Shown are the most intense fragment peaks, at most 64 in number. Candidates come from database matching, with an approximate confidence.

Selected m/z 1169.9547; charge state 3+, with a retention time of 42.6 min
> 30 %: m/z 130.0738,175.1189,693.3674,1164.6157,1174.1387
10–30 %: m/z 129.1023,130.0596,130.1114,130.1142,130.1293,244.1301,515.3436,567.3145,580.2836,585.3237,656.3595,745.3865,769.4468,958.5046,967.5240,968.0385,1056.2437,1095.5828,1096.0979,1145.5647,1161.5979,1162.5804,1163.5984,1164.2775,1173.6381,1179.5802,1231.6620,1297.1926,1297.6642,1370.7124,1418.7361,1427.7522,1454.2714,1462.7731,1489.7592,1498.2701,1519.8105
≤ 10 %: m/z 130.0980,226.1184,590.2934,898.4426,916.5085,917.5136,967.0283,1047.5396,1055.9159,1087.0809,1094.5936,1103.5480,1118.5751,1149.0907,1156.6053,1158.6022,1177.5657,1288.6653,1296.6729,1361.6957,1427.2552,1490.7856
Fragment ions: 1164.6157 [y22-H2O^2+], 175.1189 [y1], 1162.5804 [b10], 515.3436 [y4], 1173.6381 [y22^2+], 967.5240 [y17^2+ isotope], 585.3237 [b5], 656.3595 [b6], 1164.2775 [p-NH3^3+], 567.3145 [b5-H2O], 244.1301 [GVS internal], 769.4468 [b7], 1145.5647 [b10-NH3], 1095.5828 [y20^2+], 958.5046 [y17-NH3^2+], 1361.6957 [y25-NH3^2+], 967.0283 [y17^2+], 226.1184 [GVS-H2O internal], 1047.5396 [b9], 917.5136 [b8 isotope], 1087.0809 [y20-NH3^2+], 916.5085 [b8], 1296.6729 [y24^2+]
Candidates:
1. EVDKLALFMDGVSAVPIYGGSSFRPQLDALRR | 90%
Calculated monoisotopic mass: 3506.8344 Da | Error: +2.2 ppm | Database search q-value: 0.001 | Protein: RNA helicase (Amuc_0452, B2UNH8) | Residues: 92-123 | Taxon: Akkermansia muciniphila | Precursor neutral mass: 3506.842 Da | Order taken from the database: E1-L5, G11-V12, S13-V15, P16-D28, A29-R31

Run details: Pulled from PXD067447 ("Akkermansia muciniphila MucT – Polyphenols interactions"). Sample source (organism): Akkermansia muciniphila ATCC BAA-835. Conditions of this sample: strain: MucT (ATCC BAA-835); material: cells; medium: basal medium; treatment: vehicle control; time: 21 h. Peptides were generated by digestion with trypsin. Spectra were recorded on Orbitrap Exploris 480 using HCD fragmentation.